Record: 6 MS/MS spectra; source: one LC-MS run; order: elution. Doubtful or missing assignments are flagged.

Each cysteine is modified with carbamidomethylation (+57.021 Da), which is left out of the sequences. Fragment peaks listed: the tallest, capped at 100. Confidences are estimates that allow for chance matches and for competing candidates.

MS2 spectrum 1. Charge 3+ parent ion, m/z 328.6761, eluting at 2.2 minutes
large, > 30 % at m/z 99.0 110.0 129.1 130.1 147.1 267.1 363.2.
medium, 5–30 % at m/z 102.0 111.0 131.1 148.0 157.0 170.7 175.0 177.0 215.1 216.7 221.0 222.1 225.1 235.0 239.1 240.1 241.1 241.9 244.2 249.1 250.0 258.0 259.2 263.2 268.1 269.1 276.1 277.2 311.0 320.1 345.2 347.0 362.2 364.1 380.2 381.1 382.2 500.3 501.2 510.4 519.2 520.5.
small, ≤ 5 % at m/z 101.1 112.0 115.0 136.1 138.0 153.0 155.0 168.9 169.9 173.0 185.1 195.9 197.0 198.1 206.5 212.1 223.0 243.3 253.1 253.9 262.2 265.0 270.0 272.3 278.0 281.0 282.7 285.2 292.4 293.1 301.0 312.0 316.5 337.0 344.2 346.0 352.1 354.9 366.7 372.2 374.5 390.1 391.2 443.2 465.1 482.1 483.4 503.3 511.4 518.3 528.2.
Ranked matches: unidentified

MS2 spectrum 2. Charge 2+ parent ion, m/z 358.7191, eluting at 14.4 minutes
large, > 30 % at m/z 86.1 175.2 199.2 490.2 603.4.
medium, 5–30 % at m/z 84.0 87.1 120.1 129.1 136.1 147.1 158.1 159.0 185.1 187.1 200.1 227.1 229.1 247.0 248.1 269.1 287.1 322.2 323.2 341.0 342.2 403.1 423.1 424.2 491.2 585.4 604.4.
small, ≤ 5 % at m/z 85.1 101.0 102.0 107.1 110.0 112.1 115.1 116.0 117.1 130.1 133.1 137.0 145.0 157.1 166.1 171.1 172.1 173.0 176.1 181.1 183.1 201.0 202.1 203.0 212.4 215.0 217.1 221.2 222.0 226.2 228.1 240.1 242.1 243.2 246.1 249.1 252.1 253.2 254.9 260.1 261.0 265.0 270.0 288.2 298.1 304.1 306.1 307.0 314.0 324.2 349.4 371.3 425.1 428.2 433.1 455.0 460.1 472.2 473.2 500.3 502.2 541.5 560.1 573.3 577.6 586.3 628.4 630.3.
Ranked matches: {"LISGQAK": "weak"}
Assigned peaks: y1+ at 147.1, a2+ at 199.2, b2+ at 227.1, b4+ at 371.3, y4+ at 403.1, y5-H2O+ at 472.2, y5+ at 490.2, y5+ isotope at 491.2, y6+ at 603.4, y6+ isotope at 604.4

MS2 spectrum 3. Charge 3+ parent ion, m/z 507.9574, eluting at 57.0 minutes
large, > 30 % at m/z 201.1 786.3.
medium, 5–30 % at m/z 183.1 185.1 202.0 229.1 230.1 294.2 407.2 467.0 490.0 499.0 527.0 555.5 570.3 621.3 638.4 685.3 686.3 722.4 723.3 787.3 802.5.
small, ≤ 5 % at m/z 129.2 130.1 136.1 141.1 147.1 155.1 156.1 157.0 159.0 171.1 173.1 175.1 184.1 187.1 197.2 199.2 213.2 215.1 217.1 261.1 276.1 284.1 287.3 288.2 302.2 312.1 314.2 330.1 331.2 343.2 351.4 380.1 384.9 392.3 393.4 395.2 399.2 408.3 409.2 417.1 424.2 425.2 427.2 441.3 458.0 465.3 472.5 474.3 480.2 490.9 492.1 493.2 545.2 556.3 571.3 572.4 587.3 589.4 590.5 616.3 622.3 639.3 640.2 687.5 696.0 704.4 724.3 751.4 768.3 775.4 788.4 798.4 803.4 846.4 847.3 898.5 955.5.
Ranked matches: {"VEIAGPGFINVHLR": "very strong"}
Mods: none | Elemental formula: C70H112N20O18 | Share of listed intensity explained: 27% | From protein: Arginine--tRNA ligase, cytoplasmic (RARS1, P54136)
Assigned peaks: y1+ at 175.1, a2+ at 201.1, b2+ at 229.1, y2+ at 288.2, y3+ at 425.2, y5+ at 638.4, y5+ isotope at 639.3, y6+ at 751.4, y8+ at 955.5

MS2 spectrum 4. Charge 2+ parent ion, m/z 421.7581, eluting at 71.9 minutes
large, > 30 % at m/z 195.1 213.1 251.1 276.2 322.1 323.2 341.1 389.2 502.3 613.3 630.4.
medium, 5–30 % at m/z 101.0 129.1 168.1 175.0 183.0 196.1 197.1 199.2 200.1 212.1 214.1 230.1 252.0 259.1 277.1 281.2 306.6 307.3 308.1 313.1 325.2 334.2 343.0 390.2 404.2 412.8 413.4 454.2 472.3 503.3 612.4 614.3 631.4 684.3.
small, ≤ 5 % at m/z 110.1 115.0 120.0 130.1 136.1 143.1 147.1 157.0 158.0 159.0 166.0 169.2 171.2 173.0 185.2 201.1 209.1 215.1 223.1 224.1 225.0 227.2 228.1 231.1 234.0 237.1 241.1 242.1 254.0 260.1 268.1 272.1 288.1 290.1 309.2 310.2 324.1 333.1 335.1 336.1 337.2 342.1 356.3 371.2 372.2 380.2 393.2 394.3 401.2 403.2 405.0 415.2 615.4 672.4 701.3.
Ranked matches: not identified

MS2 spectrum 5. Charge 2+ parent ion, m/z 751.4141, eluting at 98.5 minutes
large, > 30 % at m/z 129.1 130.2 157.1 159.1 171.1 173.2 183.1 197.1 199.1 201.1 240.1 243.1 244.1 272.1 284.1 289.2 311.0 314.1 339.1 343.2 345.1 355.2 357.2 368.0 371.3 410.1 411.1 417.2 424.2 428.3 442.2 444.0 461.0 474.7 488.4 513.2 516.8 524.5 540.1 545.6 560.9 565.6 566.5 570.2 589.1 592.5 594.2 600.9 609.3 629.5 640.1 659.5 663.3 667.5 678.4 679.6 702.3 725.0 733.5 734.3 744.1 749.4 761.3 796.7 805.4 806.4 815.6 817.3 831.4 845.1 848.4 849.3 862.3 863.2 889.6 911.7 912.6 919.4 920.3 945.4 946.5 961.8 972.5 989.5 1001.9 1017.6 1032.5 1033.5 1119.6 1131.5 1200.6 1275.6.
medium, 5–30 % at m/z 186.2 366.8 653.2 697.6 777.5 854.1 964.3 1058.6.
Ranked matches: {"IEEPPPAKVPEAPK": "weak"}
Assigned peaks: b2+ at 243.1, y2+ at 244.1, y4+ at 444.0, y6+ at 640.1, b6+ at 663.3, b7+ at 734.3, b8+ at 862.3, y10+ at 1033.5, b10+ at 1058.6

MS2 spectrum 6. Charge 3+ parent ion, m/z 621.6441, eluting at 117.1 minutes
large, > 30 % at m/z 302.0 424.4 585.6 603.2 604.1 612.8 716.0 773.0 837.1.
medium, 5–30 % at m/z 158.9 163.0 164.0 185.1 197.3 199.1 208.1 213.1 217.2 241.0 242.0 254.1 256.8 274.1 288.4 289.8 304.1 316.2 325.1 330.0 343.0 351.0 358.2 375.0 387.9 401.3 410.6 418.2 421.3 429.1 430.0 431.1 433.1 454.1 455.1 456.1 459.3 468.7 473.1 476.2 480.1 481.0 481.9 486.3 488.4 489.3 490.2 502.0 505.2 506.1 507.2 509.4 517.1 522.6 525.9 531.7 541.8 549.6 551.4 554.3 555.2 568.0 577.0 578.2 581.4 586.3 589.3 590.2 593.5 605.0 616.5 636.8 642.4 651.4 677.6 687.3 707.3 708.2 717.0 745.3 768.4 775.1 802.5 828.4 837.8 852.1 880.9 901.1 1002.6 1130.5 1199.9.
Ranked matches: no reliable match

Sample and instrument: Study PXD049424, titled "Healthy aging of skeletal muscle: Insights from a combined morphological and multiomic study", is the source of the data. The sample under study is from Homo sapiens. Recorded for this sample: material: skeletal muscle biopsy; clinical group: healthy (no neuromuscular disorder); extract: whole tissue protein lysate, tryptic digest. The proteins underwent trypsin digestion. For these measurements the instrument was Orbitrap Fusion Lumos and fragmentation was done by HCD. Fragment m/z values are accurate only to about 0.5.